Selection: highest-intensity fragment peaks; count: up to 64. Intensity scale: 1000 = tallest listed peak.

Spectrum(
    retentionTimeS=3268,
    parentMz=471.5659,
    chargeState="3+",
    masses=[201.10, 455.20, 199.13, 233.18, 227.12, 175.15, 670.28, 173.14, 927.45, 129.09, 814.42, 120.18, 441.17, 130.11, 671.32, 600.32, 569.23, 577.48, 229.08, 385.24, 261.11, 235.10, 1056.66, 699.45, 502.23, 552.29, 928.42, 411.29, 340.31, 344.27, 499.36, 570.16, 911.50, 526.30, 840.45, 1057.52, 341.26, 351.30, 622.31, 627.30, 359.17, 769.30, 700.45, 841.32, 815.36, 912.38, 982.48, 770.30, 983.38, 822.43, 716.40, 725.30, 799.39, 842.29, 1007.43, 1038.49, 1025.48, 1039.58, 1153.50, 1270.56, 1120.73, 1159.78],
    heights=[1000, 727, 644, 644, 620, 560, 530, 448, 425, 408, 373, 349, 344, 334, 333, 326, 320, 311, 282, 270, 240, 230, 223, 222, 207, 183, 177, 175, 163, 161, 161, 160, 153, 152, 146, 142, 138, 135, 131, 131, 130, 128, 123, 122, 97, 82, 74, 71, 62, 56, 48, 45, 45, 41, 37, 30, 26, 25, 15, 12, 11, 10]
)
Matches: {"DLTTAAAVTQCYR": "secure"}
Monoisotopic mass: 1411.6766 Da
Error: -0.5 ppm
Share of listed intensity explained: 33%
Bond coverage: 9 of 12
Measured neutral mass: 1411.676 Da
Ions assigned: {"175.15": "y1", "201.10": "a2", "229.08": "b2", "385.24": "y6 2+", "441.17": "y3", "502.23": "b5", "552.29": "y4-NH3", "569.23": "y4", "570.16": "y4 iso1", "670.28": "y5", "725.30": "b8-H2O", "769.30": "y6", "770.30": "y6 iso1", "822.43": "y7-H2O", "840.45": "y7", "911.50": "y8", "912.38": "y8 iso1", "982.48": "y9"}

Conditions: Species sampled: Xenopus laevis. The protease used was trypsin. MS/MS on Orbitrap Fusion, fragmentation by HCD. Fragment tolerance: 0.5 m/z.